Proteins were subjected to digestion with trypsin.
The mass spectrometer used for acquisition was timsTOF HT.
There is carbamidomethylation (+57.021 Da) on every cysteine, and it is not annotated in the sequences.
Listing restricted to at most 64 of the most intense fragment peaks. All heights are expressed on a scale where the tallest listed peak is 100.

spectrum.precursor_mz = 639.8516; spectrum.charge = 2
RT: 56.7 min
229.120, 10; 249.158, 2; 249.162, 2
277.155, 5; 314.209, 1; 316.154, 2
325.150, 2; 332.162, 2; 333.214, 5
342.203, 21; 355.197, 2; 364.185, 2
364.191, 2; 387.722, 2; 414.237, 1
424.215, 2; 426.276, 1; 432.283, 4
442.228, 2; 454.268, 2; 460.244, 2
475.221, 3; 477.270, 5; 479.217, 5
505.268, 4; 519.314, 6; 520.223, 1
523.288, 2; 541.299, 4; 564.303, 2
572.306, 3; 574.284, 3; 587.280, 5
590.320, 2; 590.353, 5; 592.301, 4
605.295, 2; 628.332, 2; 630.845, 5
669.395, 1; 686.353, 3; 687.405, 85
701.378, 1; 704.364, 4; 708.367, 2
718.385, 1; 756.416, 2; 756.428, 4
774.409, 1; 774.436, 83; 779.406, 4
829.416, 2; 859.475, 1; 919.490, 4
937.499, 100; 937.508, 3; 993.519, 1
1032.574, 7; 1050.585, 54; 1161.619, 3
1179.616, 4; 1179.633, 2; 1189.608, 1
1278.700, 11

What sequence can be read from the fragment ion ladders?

With m/z 639.8516 and charge 2+, the precursor has a neutral mass of 1277.689 Da.

The y ions, taken from the C-terminus, build up from water plus a proton (19.018):
y? 333.214: +314.196 = an unassigned stretch
y? 432.283: +99.069 = V
y? 519.314: +87.031 = S
y? 590.353: +71.039 = A
y? 687.405: +97.052 = P
y? 774.436: +87.031 = S
y? 937.499: +163.063 = Y
y? 1050.585: +113.086 = L/I
y? 1179.633: +129.048 = E
Going from the last y ion to the whole peptide (MH+): 99.06 = V

b ladder from the N-terminus, baseline proton = 1.007:
b2 229.120: +228.113 = possibly D + L/I, or E + V, or M + P (order not shown)
b3 342.203: +113.083 = L/I
b4 505.268: +163.065 = Y
b5 592.301: +87.033 = S

These steps get as far as VELYSPASV{314.196}, leaving the gaps open. Read L as L or I.

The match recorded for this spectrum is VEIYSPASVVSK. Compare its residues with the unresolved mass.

314.196 = VSK (calculated 314.195)
Its calculated mass is 1277.687 Da, and the precursor gives 1277.689.

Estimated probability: 0.99
Assigned peaks: 937.499 [y9], 687.405 [y7], 774.436 [y8], 1050.585 [y10], 342.203 [b3], 1278.700 [precursor], 229.120 [b2], 1032.574 [y10-H2O], 519.314 [y5], 277.155 [IY internal], 630.845 [precursor-H2O(2+)], 477.270 [a4], 590.353 [y6], 333.214 [y3], 541.299 [PASVVS internal], 919.490 [y9-H2O], 505.268 [b4], 432.283 [y4], 592.301 [b5], 756.428 [y8-H2O], 1161.619 [y11-H2O], 574.284 [b5-H2O], 454.268 [PASVV internal], 564.303 [a5], 249.162 [IY-CO internal], 355.197 [PASV internal], 387.722 [y8(2+)], 364.185 [IYS internal], 1179.633 [y11], 829.416 [b8-H2O], 590.320 [y11(2+)], 460.244 [y9-H2O(2+)], 314.209 [a3], 669.395 [y7-H2O]